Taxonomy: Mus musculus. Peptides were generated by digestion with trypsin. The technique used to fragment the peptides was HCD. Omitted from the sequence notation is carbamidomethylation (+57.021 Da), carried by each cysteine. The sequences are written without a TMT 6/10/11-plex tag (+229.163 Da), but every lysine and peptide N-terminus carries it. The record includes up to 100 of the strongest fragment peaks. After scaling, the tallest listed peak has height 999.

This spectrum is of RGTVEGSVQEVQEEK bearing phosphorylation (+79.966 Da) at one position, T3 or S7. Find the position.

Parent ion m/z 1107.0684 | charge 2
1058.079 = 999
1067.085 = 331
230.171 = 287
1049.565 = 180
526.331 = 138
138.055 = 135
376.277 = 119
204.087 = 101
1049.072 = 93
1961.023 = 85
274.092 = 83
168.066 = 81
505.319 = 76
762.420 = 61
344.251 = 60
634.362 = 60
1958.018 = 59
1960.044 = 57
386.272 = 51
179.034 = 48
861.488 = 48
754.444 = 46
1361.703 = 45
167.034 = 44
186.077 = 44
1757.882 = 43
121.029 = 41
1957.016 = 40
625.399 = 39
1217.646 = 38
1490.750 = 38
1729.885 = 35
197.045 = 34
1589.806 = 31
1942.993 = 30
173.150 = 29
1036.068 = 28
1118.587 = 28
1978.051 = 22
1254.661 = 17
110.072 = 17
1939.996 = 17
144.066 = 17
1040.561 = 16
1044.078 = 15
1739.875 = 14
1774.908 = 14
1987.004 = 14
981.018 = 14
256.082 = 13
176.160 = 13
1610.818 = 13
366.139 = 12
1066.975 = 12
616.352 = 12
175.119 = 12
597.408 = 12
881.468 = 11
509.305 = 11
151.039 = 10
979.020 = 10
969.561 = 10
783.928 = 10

The assignment to T3 agrees with y10 at 1361.703, y11 at 1490.750 and y12 at 1589.806, while the assignment to S7 does not. The site is T3: RGT(ph)VEGSVQEVQEEK.

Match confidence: firm
Peak assignments:
y1	376.277
y2	505.319
y3	634.362
y4	762.420
y5	861.488
y7	1118.587
y8	1217.646
y10	1361.703
y11	1490.750
y12	1589.806
b1	386.272
y3-H2O	616.352
y14-H3PO4	1729.885
b3-H3PO4	526.331
b4-H3PO4	625.399
b5-H3PO4	754.444
b10-H3PO4	1254.661
b13-H3PO4	1610.818
b14-H3PO4	1739.875
prec-H3PO4²⁺	1058.079
cleaved tag	230.171